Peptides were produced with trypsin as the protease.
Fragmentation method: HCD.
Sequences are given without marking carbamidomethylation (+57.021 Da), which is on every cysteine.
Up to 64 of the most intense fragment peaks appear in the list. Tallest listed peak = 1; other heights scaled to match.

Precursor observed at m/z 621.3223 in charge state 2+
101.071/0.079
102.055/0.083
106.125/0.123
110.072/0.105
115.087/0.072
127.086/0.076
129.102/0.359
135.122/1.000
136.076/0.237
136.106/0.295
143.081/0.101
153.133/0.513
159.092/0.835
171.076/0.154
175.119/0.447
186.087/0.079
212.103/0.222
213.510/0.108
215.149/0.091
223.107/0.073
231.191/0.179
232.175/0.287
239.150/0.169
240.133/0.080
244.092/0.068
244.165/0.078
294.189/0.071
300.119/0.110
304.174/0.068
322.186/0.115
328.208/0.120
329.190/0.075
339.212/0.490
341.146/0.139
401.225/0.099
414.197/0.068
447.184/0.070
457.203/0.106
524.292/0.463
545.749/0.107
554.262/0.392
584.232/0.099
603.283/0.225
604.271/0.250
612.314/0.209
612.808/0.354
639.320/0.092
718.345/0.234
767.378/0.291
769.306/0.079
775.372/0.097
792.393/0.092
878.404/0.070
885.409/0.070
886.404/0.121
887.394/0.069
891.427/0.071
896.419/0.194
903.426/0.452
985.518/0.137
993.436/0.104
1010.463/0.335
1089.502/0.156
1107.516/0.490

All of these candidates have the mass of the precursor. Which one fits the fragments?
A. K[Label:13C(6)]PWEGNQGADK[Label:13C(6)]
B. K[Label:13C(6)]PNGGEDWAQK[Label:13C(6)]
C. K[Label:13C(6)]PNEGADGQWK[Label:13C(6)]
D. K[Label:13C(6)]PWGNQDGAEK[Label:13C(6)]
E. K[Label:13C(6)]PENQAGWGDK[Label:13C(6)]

K[Label:13C(6)]PNEGADGQWK[Label:13C(6)], candidate C.

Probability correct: 99%
Ions assigned: {"imm. Q": 101.07, "imm. E": 102.06, "y1-H2O": 135.12, "y1-NH3": 136.11, "y1": 153.13, "imm. W": 159.09, "GQ internal": 186.09, "PN internal": 212.10, "b2-NH3": 215.15, "b2": 232.18, "NE internal": 244.09, "y2-NH3": 322.19, "b3-H2O": 328.21, "b3-NH3": 329.19, "y2": 339.21, "PNE internal": 341.15, "y4": 524.29, "y10-NH3 2+": 545.75, "y10 2+": 554.26, "PNEGAD internal": 584.23, "precursor-H2O 2+": 612.31, "precursor-NH3 2+": 612.81, "y5": 639.32, "b7": 718.35, "y7": 767.38, "b8": 775.37, "y8-H2O": 878.40, "b9-H2O": 885.41, "b9-NH3": 886.40, "y8": 896.42, "b9": 903.43, "y9-NH3": 993.44, "y9": 1010.46, "b10": 1089.50, "y10": 1107.52}